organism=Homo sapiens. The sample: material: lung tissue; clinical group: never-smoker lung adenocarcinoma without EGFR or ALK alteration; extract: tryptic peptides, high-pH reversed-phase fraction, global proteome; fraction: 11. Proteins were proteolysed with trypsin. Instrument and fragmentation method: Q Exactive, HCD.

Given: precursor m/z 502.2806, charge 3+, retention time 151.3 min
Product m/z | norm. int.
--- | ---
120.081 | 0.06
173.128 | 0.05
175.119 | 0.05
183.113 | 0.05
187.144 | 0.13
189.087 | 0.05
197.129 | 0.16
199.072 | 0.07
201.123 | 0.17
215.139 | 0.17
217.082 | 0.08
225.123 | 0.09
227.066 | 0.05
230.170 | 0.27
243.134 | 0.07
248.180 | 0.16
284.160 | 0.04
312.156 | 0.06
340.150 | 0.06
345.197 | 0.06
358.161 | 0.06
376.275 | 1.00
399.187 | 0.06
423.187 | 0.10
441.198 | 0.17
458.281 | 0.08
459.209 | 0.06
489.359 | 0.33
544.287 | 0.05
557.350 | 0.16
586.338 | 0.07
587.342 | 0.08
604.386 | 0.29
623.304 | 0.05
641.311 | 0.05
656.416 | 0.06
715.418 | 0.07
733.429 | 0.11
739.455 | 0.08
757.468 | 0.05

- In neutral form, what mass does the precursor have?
  1503.820 Da, found by subtracting 1.00728 from the m/z and multiplying the difference by 3.

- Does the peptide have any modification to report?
  Yes, this peptide has a TMT 6/10/11-plex tag on K11.

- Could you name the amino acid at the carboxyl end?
  It is lysine (K).

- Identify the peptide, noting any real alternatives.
  ELDTVTLEDIK(+229.16)
Conf.: confident, 99%
Other candidates: none

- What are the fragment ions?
  y1 +K(+229.16) 376.28, y2 +I 489.36, y3 +D 604.39, y4 +E 733.43, b2 +EL 243.13, b3 +D 358.16, b4 +T 459.21, y4-H2O 715.42, b2-H2O 225.12, b3-H2O 340.15, b4-H2O 441.20, b6-H2O 641.31, a2 215.14, internal-TV-CO 173.13, internal-TV-H2O 183.11, internal-DT-CO 189.09, internal-DT-H2O 199.07, internal-TV 201.12, internal-DT 217.08, whole tag 230.17

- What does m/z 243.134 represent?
  Assignment for m/z 243.134: b2, i.e. the first 2 residues (EL), charge 1+.

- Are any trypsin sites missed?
  No.

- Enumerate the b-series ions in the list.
  b2, b3 and b4.

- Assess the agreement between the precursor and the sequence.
  Taking 502.2818 as the calculated m/z, the error equals -2.3 ppm.